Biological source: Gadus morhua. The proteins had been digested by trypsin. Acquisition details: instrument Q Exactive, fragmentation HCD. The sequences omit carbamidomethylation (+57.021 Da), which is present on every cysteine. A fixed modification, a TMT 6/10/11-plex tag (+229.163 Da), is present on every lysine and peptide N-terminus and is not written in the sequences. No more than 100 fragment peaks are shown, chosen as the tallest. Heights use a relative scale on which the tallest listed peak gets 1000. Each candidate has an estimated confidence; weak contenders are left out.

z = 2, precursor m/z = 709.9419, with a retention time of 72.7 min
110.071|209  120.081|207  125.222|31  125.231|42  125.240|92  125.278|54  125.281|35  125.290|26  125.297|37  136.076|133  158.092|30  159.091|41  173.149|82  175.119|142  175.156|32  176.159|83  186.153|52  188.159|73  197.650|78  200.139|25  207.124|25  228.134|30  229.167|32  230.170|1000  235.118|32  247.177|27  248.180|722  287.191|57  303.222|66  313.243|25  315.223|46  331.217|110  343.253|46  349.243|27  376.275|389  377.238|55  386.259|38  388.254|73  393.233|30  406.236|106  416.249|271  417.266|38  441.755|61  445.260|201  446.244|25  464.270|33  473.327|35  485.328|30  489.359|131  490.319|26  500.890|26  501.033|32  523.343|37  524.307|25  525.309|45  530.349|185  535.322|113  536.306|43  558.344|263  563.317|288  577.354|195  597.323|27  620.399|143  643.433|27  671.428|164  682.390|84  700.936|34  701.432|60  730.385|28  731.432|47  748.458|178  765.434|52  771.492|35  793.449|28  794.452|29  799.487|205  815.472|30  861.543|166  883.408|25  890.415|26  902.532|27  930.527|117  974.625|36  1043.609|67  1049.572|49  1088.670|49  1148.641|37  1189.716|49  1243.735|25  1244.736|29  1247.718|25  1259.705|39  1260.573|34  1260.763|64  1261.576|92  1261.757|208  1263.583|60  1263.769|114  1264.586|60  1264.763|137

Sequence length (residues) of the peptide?
The peptide has 8 residues.

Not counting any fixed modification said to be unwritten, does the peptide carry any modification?
None.

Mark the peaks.
230.170 (intact tag), 376.275 (y1), 558.344 (b3), 799.487 (b5), 445.260 (b2), 530.349 (a3), 748.458 (y4), 861.543 (y5), 671.428 (b4), 620.399 (y3), 489.359 (y2), 930.527 (b6), 331.217 (b1), 1043.609 (b7), 303.222 (a1), 701.432 (parent-17^2+), 1088.670 (y7), 731.432 (y4-17), 417.266 (a2), 974.625 (y6), 771.492 (a5), 700.936 (parent-18^2+), 902.532 (a6), 643.433 (a4)

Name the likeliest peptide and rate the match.
TNIIQMLK
Probability correct: 99%

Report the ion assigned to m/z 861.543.
Ion y5 is the peak at m/z 861.543: the last 5 residues (IQMLK), charge 1+.

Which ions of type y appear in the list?
y1, y2, y3, y4, y5, y6 and y7.

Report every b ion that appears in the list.
b1, b2, b3, b4, b5, b6 and b7.